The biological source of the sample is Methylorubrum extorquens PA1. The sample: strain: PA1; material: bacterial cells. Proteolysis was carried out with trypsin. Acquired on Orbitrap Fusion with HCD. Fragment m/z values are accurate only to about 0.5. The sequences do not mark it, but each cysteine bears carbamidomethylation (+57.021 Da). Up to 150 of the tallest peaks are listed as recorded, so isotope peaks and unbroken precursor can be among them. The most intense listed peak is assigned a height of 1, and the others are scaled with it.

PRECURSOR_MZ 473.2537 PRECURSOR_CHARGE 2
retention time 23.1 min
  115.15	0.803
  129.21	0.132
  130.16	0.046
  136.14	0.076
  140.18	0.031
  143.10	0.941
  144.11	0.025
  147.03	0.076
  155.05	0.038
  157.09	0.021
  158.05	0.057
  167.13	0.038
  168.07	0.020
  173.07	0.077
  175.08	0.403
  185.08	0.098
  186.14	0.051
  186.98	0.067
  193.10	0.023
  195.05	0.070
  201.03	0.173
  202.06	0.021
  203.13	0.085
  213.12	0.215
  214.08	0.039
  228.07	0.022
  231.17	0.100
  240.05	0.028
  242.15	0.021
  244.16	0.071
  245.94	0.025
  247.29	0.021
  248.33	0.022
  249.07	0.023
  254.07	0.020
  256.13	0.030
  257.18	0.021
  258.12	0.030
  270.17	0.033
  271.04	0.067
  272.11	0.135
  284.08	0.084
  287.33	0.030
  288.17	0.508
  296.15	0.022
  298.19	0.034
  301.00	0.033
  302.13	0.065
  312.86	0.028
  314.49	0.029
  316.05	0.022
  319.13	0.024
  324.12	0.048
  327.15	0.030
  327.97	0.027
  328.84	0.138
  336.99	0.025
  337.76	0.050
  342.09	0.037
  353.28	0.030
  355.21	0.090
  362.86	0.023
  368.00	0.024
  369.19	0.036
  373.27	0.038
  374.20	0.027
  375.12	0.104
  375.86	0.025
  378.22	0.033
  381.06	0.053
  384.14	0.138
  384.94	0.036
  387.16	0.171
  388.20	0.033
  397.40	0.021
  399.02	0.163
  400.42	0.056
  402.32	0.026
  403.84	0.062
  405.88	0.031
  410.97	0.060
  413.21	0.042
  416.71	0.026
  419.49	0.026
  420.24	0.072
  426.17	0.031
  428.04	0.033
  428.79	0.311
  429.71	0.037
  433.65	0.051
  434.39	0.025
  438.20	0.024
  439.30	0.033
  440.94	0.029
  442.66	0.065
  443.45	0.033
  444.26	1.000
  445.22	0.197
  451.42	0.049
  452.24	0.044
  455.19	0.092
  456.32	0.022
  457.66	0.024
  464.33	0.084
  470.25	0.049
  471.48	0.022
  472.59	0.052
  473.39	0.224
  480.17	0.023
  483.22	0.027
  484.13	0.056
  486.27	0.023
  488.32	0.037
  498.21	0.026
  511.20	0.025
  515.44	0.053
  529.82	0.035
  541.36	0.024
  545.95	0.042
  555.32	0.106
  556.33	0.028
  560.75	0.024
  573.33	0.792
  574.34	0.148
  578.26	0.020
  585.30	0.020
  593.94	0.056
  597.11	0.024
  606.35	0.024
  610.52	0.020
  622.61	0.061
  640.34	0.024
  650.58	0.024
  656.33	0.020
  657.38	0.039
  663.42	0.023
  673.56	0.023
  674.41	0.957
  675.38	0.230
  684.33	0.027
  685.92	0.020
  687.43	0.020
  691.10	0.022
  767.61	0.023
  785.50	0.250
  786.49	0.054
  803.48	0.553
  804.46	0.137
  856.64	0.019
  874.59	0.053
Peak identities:
175.08 → y1 +R
288.17 → y2 +L
387.16 → y3 +V
444.26 → y4 +G
573.33 → y5 +E
674.41 → y6 +T
803.48 → y7 +E
143.10 → b2 +AA
272.11 → b3 +E
555.32 → y5-H2O
656.33 → y6-H2O
328.84 → y6-H2O 2+
785.50 → y7-H2O
254.07 → b3-H2O
355.21 → b4-H2O
115.15 → a2
244.16 → a3
464.33 → parent-H2O 2+
388.20 → y3 iso1
445.22 → y4 iso1
574.34 → y5 iso1
675.38 → y6 iso1
786.49 → y7-H2O iso1
804.46 → y7 iso1
Candidates:
#1 AAETEGVLR	99%
Monoisotopic mass: 944.4927 Da
Explained intensity: 57%
Bonds covered: 7 of 8
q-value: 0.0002
Precursor neutral mass: 944.493 Da
Order not fixed by the main ion series: none